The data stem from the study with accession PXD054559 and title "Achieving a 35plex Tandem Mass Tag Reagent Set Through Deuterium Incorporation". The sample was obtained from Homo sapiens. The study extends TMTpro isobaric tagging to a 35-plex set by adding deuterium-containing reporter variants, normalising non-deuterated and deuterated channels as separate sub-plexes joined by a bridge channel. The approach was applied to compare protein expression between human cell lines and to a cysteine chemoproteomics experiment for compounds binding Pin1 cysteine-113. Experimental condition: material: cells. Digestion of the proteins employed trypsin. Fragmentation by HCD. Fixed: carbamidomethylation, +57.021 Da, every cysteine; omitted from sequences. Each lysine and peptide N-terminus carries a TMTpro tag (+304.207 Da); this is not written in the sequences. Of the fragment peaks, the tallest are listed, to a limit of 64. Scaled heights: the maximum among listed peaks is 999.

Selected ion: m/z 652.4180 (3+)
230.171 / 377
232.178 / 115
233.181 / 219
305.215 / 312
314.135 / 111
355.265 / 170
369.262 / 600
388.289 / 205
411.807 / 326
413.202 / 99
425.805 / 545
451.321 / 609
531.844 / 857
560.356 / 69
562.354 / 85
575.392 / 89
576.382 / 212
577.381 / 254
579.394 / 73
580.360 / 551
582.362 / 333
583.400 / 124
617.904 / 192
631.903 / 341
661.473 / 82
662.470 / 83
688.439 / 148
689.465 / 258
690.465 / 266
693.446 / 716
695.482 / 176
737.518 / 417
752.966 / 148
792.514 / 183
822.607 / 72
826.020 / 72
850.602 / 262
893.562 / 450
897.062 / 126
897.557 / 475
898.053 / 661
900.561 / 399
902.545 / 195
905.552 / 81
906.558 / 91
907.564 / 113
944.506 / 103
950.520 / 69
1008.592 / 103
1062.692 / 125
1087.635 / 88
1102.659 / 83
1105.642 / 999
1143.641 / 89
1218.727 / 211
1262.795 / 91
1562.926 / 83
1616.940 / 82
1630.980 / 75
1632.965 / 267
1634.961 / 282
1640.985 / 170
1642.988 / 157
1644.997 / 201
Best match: KIPDTVLEK
Confidence in the match: very strong
Competing matches: nothing close
Modified residues: only the fixed ones
Calculated mass: 1954.2284 Da
Mass error: +1.9 ppm
Explained intensity: 51%
Bonds covered: 8 of 8
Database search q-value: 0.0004
Organism: Homo sapiens
Order not fixed by the main ion series: none
What each peak is: 451.32 is y1; 580.36 is y2; 693.45 is y3; 792.51 is y4; 893.56 is y5; 1008.59 is y6; 1105.64 is y7; 1218.73 is y8; 737.52 is b1; 369.26 is b1²⁺; 850.60 is b2; 425.81 is b2²⁺; 531.84 is b4²⁺; 1262.80 is b6; 631.90 is b6²⁺; 688.44 is b7²⁺; 752.97 is b8²⁺; 562.35 is y2-H2O; 1087.64 is y7-H2O; 822.61 is a2; 314.14 is int(PDT); 413.20 is int(PDTV); 305.22 is cleaved tag